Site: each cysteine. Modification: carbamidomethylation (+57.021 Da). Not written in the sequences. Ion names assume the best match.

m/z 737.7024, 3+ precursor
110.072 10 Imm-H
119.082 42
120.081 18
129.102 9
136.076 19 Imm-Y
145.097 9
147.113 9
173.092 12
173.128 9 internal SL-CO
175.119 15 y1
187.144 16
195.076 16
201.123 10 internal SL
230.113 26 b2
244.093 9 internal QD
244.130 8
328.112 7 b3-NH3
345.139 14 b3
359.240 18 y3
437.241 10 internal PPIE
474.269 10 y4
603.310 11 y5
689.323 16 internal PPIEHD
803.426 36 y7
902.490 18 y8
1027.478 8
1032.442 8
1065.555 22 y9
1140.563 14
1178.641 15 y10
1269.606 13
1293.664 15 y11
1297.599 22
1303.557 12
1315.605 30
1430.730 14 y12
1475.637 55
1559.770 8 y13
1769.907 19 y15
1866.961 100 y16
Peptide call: TQDPPIEHDLYVSLEDIAR
Certainty: 99%
Calculated monoisotopic mass: 2210.0855 Da
Precursor mass error: -0.1 ppm
Neutral mass: 2210.085 Da
Order not shown by the fragments: T1-Q2, P5-I6, S13-L14, I17-A18

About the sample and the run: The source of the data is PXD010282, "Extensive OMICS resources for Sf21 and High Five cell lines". Species in the dataset: Spodoptera frugiperda and Trichoplusia ni. Sample details: strain: Sf21; material: cells; extract: tryptic peptides, high pH reversed-phase prefractionated; method: MaxQuant Andromeda peak list, HCD FTMS. The digesting enzyme was trypsin. Processing: isotope clusters collapsed and converted to charge 1; other peaks left as measured.